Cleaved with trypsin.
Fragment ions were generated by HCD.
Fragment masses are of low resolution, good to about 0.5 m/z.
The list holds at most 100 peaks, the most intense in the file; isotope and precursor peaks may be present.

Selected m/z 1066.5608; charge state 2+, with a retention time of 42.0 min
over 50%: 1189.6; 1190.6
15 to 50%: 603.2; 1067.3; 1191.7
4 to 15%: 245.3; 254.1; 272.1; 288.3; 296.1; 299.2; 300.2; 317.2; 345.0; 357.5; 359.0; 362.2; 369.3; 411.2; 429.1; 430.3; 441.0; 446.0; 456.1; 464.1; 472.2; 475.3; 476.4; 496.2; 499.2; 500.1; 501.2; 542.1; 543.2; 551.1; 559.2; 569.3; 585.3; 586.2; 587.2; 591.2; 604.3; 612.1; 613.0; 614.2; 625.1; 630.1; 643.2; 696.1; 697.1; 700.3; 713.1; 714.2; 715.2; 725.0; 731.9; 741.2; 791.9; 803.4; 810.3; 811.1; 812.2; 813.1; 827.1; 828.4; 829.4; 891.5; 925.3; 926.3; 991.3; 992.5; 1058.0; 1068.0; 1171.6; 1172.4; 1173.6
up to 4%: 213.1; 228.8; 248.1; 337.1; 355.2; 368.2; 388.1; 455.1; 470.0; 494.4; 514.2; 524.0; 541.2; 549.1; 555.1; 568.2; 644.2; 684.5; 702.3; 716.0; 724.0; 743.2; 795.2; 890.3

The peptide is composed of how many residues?
20 residues long.

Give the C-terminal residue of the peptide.
It is lysine (K).

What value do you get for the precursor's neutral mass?
The m/z less the proton mass (1.00728), all multiplied by 2, is 2131.107 Da.

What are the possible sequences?
ALSNDELTVPTTSTVQLNTK - confident, 99%

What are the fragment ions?
248.1 = y(2); 254.1 = b(3)-H2O; 272.1 = b(3); 362.2 = y(3); 368.2 = b(4)-H2O; 475.3 = y(4); 501.2 = b(5); 585.3 = y(5)-H2O; 586.2 = y(5)-NH3 or y(11)-H2O²⁺; 603.2 = y(5); 604.3 = y(5) 13C; 613.0 = b(6)-NH3; 630.1 = b(6); 702.3 = y(6); 715.2 = a(7); 803.4 = y(7); 1171.6 = y(11)-H2O; 1172.4 = y(11)-NH3; 1173.6 = y(11)-NH3 13C; 1189.6 = y(11)

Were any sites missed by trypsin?
It has none.

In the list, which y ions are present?
y2, y3, y4, y5, y6, y7 and y11.

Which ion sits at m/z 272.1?
That peak, m/z 272.1, is b(3): the first 3 residues (ALS), charge 1+.